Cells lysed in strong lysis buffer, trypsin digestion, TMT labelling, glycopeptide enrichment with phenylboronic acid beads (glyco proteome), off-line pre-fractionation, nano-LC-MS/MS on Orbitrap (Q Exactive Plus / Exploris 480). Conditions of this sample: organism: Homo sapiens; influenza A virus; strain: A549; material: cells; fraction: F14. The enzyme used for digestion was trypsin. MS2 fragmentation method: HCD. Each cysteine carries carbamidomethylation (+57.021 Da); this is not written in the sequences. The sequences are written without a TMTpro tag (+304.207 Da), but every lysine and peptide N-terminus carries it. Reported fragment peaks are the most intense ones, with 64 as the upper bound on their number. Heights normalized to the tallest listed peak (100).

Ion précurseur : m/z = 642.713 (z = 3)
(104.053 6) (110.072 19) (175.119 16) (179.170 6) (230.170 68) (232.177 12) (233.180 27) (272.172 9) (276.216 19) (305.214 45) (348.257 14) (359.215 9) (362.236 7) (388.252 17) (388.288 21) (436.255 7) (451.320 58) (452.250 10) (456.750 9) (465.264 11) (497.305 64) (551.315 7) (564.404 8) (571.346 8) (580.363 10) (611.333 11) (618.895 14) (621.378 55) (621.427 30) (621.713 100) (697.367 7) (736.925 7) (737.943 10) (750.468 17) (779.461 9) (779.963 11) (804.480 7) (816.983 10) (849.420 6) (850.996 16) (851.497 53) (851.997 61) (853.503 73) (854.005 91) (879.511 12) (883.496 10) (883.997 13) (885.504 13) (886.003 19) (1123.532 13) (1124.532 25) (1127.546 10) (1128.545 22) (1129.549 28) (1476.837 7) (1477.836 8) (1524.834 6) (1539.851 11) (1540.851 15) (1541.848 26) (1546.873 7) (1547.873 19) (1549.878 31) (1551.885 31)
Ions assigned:
  104.053 M immonium
  305.214 tag ion
  451.320 y1
  452.250 b1
  551.315 b2-64
  564.404 y2
  621.378 precursor-64^3
  621.427 y3
  621.713 precursor-64^3 13C
  737.943 y7^2
  750.468 y4
  879.511 y5
Best match: M(ox)YKEEGLK
Est. probability: 90%
Modified residues: oxidation on M1
Monoisotopic mass: 1925.1114 Da